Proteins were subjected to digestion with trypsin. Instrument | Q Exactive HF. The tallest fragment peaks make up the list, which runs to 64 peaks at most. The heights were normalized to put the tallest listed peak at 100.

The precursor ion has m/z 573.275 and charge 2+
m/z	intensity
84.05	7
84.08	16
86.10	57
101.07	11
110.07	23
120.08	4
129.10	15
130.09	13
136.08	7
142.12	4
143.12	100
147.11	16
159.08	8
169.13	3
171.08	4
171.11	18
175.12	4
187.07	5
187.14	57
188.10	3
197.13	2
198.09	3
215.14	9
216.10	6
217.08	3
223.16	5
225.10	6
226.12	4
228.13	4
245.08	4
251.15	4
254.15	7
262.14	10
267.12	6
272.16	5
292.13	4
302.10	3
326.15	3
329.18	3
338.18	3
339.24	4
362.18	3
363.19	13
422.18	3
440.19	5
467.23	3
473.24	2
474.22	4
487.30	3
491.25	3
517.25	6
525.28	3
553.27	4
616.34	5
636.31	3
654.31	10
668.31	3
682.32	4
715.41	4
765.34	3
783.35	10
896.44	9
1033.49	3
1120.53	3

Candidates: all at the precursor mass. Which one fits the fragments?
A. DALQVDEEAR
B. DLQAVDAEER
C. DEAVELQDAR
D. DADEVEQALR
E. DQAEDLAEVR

The answer is D, DADEVEQALR. The counts of b and y ions that match are 2 for A, 1 for B, 2 for C, 6 for D and 1 for E.

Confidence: almost certain, 99%
Annotated peaks: 175.12 is y_1, 487.30 is y_4, 616.34 is y_5, 715.41 is y_6, 187.07 is b_2, 302.10 is b_3, 159.08 is a_2, 84.05 is Imm-E-H2O, 86.10 is Imm-L/I, 101.07 is Imm-Q
Probably co-isolated: GITINTSHIEYQTDK/3 at m/z 573.96, with 147.11 is y_1, 171.11 is b_2, 262.14 is y_2, 272.16 is b_3, 363.19 is y_3, 491.25 is y_4, 654.31 is y_5, 783.35 is y_6, 896.44 is y_7, 1033.49 is y_8, 1120.53 is y_9